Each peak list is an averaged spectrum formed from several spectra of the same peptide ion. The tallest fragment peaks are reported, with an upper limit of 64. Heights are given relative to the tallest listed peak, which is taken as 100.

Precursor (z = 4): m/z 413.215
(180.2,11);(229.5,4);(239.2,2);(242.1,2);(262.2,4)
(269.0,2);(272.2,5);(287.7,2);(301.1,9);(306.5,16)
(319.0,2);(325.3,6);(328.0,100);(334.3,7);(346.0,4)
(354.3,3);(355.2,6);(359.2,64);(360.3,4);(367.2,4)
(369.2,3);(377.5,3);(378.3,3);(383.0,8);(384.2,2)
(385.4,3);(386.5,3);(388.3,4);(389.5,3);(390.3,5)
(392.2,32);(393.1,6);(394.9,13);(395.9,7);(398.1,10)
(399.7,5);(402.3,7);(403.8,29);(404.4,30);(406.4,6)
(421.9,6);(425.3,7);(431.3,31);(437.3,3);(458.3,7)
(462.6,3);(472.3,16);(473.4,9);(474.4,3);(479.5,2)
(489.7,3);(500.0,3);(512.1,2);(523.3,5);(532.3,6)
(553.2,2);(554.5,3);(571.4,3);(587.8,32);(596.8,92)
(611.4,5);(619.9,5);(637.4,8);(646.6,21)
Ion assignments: 180.2 = y3++; 262.2 = y2; 301.1 = b6++; 359.2 = y3; 360.3 = y3 iso1; 431.3 = b12+++; 458.3 = y4; 587.8 = b11-H2O++; 596.8 = b11++; 637.4 = b12-H2O++; 646.6 = b12++
Peptide: HGVGHIYTPTEVPSR
Assignment confidence: 99%
Mods: none
Calculated monoisotopic mass: 1648.8322 Da
Intensity explained: 40%
Backbone bonds with an ion: 4 of 14
Protein: S-methyl-5'-thioadenosine phosphorylase (SPAC16C9.02c, Q09816)
Position in protein: 60-74
Order taken from the database: H1-I6, Y7-E11, S14-R15

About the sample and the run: The sample was taken from Schizosaccharomyces pombe. The data were collected using CID fragmentation. Expect fragment mass errors of up to 0.5 m/z.